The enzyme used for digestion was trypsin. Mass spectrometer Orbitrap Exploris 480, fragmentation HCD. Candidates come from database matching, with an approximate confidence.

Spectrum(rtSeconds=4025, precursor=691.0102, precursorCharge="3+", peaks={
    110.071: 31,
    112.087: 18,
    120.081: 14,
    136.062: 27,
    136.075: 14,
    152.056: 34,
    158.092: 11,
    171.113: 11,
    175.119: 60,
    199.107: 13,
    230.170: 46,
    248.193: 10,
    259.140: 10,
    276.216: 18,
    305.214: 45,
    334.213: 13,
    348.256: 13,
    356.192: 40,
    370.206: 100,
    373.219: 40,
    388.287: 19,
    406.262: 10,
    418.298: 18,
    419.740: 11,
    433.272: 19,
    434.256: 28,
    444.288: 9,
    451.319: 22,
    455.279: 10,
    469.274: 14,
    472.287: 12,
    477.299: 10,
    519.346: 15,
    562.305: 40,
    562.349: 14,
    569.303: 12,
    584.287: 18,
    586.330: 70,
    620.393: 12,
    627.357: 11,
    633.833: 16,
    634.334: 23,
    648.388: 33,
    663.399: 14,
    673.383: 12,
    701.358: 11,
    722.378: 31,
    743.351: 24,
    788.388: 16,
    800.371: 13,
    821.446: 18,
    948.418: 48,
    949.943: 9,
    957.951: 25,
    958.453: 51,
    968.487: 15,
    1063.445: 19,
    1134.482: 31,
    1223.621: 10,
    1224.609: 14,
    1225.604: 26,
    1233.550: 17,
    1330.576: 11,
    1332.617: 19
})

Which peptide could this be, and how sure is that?
  [TMTpro]-RYDVVADC[Carbamidomethyl]SDNVPTR [0.99]

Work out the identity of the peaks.
imm R-NH3 at 112.087 | imm Y at 136.075 | y1-NH3 at 158.092 | int. VA at 171.113 | y1 at 175.119 | int. PT at 199.107 | y2-NH3 at 259.140 | tag ion at 305.214 | y3-NH3 at 356.192 | b3++ at 370.206 | y3 at 373.219 | b4++ at 419.740 | b5++ at 469.274 | y4 at 472.287 | b7++ at 562.305 | y5-NH3 at 569.303 | y5 at 586.330 | y6 at 701.358 | b3-NH3 at 722.378 | b10++ at 743.351 | y7 at 788.388 | b11++ at 800.371 | b4-NH3 at 821.446 | y8 at 948.418 | y9 at 1063.445 | y10 at 1134.482 | y11 at 1233.550 | y12 at 1332.617